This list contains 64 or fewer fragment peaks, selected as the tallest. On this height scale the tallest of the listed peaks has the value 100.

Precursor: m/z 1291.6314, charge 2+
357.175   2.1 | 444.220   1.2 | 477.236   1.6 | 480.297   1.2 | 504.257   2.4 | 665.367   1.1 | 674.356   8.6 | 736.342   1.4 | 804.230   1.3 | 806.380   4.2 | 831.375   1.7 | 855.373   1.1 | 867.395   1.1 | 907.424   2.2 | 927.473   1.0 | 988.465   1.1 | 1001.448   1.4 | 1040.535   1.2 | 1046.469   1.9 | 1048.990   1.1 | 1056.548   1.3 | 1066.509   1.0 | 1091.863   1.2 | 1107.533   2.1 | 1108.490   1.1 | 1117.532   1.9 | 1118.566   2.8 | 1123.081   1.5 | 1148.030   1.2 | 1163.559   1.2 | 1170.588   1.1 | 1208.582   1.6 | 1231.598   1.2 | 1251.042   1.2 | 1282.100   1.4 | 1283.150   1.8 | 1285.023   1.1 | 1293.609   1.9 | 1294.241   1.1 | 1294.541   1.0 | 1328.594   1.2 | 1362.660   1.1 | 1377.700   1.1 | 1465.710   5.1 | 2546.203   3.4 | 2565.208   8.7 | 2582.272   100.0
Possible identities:
1) QDLFAVDTQVGTVTSLTAGGSGGSWK - 90%
Modified residues: none; Theoretical neutral mass: 2581.2660 Da; Explained intensity: 70%; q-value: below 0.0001; Protein match: Acylamino-acid-releasing enzyme (APEH, P13798); Residues: 386-411; Protein's organism: Homo sapiens; Residues the ladder does not order: Q1-L3, F4-V6, D7-V10, G11-V13, S15-L16, A18-G22, G23-K26
Fragment matches: 477.236 y4+, 806.380 y9+, 907.424 y10+, 1107.533 y12+, 1208.582 y13+, 1465.710 y16+, 357.175 b3+, 674.356 b6+, 1117.532 b10+, 1001.448 b9-NH3+, 1283.150 precursor-NH3++, 2582.272 precursor+

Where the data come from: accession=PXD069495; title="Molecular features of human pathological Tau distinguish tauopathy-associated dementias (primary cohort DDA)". Species of origin: Homo sapiens. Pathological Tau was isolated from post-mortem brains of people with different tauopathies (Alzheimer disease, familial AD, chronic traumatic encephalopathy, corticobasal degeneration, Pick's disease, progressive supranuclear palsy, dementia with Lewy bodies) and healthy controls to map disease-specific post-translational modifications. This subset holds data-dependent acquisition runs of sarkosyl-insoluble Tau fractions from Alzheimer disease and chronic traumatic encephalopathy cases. Sample conditions: material: cerebral cortex; clinical group: Alzheimer disease; extract: sarkosyl-insoluble fraction. Proteins were cut into peptides with trypsin. Source instrument: timsTOF Pro.